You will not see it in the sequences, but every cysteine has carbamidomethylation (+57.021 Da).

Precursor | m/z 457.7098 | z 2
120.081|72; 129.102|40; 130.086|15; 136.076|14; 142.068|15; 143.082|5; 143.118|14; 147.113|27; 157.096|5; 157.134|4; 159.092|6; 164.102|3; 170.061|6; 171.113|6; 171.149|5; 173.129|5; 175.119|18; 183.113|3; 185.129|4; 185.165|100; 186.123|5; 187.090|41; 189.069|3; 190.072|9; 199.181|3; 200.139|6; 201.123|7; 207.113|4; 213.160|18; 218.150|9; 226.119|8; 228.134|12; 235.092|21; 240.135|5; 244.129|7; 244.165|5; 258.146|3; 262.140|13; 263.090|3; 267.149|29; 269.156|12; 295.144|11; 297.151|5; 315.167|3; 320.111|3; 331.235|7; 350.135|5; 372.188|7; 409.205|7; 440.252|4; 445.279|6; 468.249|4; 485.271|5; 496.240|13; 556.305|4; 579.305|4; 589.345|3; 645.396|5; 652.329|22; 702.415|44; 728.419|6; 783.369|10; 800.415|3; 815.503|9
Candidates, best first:
1. MMGVSFDK [0.99]
Molecular formula: C39H63N9O12S2; Calculated mass: 913.4038 Da; Mass error: +1.4 ppm; Observed mass: 913.405 Da; Order taken from the database: none
What each peak is:
120.081|72 "Imm-F"; 129.102|40 "y1-H2O"; 130.086|15 "y1-NH3"; 136.076|14 "unknown"; 142.068|15 "unknown"; 143.082|5 "unknown"; 143.118|14 "unknown"; 147.113|27 "y1"; 157.096|5 "unknown"; 157.134|4 "unknown"; 159.092|6 "unknown"; 164.102|3 "unknown"; 170.061|6 "unknown"; 171.113|6 "unknown"; 171.149|5 "unknown"; 173.129|5 "unknown"; 175.119|18 "unknown"; 183.113|3 "unknown"; 185.129|4 "unknown"; 185.165|100 "unknown"; 186.123|5 "unknown"; 187.090|41 "unknown"; 189.069|3 "unknown"; 190.072|9 "unknown"; 199.181|3 "unknown"; 200.139|6 "unknown"; 201.123|7 "unknown"; 207.113|4 "unknown"; 213.160|18 "unknown"; 218.150|9 "unknown"; 226.119|8 "unknown"; 228.134|12 "unknown"; 235.092|21 "a2"; 240.135|5 "unknown"; 244.129|7 "y2-H2O"; 244.165|5 "unknown"; 258.146|3 "unknown"; 262.140|13 "y2"; 263.090|3 "b2"; 267.149|29 "unknown"; 269.156|12 "unknown"; 295.144|11 "unknown"; 297.151|5 "unknown"; 315.167|3 "unknown"; 320.111|3 "b3"; 331.235|7 "unknown"; 350.135|5 "internal SFD"; 372.188|7 "unknown"; 409.205|7 "y3"; 440.252|4 "unknown"; 445.279|6 "unknown"; 468.249|4 "unknown"; 485.271|5 "unknown"; 496.240|13 "y4"; 556.305|4 "unknown"; 579.305|4 "unknown"; 589.345|3 "unknown"; 645.396|5 "unknown"; 652.329|22 "y6"; 702.415|44 "unknown"; 728.419|6 "unknown"; 783.369|10 "y7"; 800.415|3 "unknown"; 815.503|9 "unknown"

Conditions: The proteins had been digested by trypsin. Data were collected with HCD fragmentation on Q Exactive HF.